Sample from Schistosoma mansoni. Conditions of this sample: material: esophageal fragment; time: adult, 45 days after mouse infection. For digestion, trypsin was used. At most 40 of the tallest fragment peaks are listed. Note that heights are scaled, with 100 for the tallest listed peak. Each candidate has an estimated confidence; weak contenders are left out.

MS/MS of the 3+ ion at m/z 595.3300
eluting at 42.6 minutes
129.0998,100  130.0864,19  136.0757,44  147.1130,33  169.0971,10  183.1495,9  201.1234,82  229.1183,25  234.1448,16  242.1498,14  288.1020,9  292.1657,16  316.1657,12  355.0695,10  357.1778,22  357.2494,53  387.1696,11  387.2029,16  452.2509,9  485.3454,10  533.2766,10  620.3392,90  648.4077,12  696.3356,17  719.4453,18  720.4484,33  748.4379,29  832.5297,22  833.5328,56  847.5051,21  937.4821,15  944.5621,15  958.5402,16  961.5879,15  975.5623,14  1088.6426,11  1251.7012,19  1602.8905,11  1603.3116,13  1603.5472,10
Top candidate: KSMSVYLQVKPAFASK
Confidence: 0.99
Molecular formula: C82H134N20O22S; Theoretical neutral mass: 1782.9702 Da; Precursor mass error: -1.2 ppm
Marked peaks: y1 at 147.1130, y2 at 234.1448, y4 at 452.2509, y6 at 620.3392, y7 at 748.4379, y8 at 847.5051, y9 at 975.5623, y10 at 1088.6426, y11 at 1251.7012, b5 at 533.2766, b6 at 696.3356, b8 at 937.4821, y1-NH3 at 130.0864, y9-NH3 at 958.5402, int PAF at 316.1657, int PAFA at 387.2029, immonium Y at 136.0757
Apparently also in the isolation window: DLQLAYKPLK [z=2] - b2 at 229.1183, b3 at 357.1778, y3 at 357.2494, y4 at 485.3454, y5 at 648.4077, y6 at 719.4453, y7 at 832.5297